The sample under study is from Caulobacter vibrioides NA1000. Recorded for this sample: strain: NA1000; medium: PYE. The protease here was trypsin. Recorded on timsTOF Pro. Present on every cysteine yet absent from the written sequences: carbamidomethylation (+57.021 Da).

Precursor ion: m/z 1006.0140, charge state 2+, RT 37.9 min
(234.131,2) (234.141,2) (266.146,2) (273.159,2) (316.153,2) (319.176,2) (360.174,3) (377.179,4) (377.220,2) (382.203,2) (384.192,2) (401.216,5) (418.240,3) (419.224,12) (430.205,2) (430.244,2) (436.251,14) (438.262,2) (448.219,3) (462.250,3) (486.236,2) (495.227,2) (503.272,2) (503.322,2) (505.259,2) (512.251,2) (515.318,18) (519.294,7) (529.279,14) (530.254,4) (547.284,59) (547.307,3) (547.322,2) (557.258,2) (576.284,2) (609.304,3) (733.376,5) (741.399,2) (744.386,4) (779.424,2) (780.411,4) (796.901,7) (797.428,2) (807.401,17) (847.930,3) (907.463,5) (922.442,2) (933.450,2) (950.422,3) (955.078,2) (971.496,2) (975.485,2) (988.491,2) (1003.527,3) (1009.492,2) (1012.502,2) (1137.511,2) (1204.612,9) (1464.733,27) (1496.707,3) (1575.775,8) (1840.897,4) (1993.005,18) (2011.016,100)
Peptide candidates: {"VAFTQPYPVTYNDPALSK": "secure, 99%"}
PTMs: none
Elemental formula: C94H139N21O28
Monoisotopic mass: 2010.0098 Da
Intensity explained: 72%
Cleavages seen: 9 of 17
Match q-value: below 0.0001
Taxon: Caulobacter vibrioides
Measured neutral mass: 2010.013 Da
Specificity: one end was not made by the enzyme
Assignments: prec at 2011.02; b5 at 547.28; y13 at 1464.73; y5 at 515.32; b7 at 807.40; b5-H2O at 529.28; b4 at 419.22; y11 at 1204.61; b14-H2O at 1575.78; a5 at 519.29; y14++ at 796.90; b4-H2O at 401.22; y8 at 907.46; b5-NH3 at 530.25; int FTQ at 377.18; y7 at 744.39; y16 at 1840.90; int AFTQ at 448.22; b9 at 1003.53; b13 at 1496.71; y2 at 234.14; int QPYP at 486.24